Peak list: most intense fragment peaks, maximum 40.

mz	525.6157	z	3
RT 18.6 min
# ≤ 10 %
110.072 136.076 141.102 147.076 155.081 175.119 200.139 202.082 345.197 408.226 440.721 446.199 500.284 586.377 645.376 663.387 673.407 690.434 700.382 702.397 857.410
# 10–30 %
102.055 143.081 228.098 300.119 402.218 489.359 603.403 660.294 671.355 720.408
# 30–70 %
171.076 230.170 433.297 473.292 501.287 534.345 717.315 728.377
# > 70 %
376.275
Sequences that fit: {"SSDRVDGPASNLK[+229.1629]": "99%"}
Modified residues: a TMT 6/10/11-plex tag on K13; Formula: C62[13C]4H112N19[15N]O24; Backbone bonds with an ion: 7 of 12; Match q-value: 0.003; Protein's organism: Homo sapiens; Measured neutral mass: 1573.825 Da
Identified fragments: 376.28 y1, 489.36 y2, 603.40 y3, 690.43 y4, 446.20 b4, 660.29 b6, 717.32 b7, 586.38 y3-NH3, 673.41 y4-NH3, 147.08 a2, 230.17 tag ion

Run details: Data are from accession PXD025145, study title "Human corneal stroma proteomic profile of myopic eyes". The specimen is from Homo sapiens. Conditions of this sample: run type: fraction series; material: corneal stroma tissue (surgical lenticule); clinical group: myopia; tmt channels: low myopia (3 pools) and high myopia (3 pools); fraction: fraction 2. Peptides were generated by digestion with trypsin. Acquisition details: instrument Q Exactive, fragmentation HCD.